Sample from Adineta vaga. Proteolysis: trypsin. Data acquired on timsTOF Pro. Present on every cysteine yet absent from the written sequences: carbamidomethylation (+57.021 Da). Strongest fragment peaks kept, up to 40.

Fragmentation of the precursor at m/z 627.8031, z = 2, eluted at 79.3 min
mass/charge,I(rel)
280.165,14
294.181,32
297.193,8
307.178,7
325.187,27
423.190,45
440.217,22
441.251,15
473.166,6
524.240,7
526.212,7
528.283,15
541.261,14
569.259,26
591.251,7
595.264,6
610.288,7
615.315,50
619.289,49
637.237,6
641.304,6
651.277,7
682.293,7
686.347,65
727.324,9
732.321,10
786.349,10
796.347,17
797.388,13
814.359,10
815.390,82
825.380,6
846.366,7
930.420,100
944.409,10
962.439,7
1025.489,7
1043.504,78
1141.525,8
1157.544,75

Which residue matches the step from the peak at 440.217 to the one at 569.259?
Observed difference: 129.042. Matching residue: glutamate (E). Residue mass: 129.043.

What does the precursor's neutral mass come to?
By the relation M = (m/z − 1.00728) × 2, M is 1253.592 Da.

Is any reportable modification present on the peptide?
No modifications to list.

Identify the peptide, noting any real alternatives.
PNLDEASSFFK
ID confidence: very strong, 99%

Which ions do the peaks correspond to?
294.18 y2 | 297.19 a3 | 307.18 b3-H2O | 325.19 b3 | 423.19 b4-NH3 | 440.22 b4 | 441.25 y3 | 528.28 y4 | 541.26 a5 | 569.26 b5 | 615.32 y5 | 619.29 prec-NH3^2 | 686.35 y6 | 727.32 b7 | 796.35 b8-H2O | 797.39 y7-H2O | 814.36 b8 | 815.39 y7 | 930.42 y8 | 944.41 b9-NH3 | 1025.49 y9-H2O | 1043.50 y9 | 1157.54 y10

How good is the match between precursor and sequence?
theoretical_mz=627.8037; error=-0.9 ppm.

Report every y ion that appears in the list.
y2, y3, y4, y5, y6, y7, y8, y9 and y10.

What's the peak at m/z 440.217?
It is b4 at m/z 440.217: the first 4 residues (PNLD), charge 1+.

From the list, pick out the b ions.
b3, b4, b5, b7 and b8.